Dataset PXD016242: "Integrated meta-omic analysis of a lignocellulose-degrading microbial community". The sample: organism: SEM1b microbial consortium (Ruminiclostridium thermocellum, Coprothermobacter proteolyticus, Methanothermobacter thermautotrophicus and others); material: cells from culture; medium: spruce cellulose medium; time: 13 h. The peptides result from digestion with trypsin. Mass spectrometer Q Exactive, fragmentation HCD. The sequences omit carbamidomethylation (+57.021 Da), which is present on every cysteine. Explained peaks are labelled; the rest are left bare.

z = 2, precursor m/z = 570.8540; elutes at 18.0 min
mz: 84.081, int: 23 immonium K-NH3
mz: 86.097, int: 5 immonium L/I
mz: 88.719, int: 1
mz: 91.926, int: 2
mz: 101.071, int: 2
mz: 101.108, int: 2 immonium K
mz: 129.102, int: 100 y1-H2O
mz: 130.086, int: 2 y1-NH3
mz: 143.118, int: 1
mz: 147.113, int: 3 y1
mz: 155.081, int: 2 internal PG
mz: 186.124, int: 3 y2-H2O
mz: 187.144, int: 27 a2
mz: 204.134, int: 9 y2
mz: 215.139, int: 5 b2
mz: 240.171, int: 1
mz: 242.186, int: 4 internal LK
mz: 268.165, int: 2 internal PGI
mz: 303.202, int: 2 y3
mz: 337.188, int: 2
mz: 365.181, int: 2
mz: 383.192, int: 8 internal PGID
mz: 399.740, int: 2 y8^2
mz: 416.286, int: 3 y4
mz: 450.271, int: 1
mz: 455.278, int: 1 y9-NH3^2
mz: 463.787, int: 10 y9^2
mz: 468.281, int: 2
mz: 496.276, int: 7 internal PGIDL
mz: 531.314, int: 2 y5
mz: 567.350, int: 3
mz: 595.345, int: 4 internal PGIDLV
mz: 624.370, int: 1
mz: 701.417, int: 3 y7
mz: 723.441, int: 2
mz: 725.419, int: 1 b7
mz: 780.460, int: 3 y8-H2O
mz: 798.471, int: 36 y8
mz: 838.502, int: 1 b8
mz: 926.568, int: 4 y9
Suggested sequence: TLKPGIDLVGK [almost certain]
Mods: none
Cleavages seen: 8 of 10
Source protein: Alkyl hydroperoxide reductase C (SAMN05660923_01317, A0A1H2WQF1)
Protein's organism: Tepidimicrobium xylanilyticum
Measured neutral mass: 1139.693 Da
Peptide ends: one end was not made by the enzyme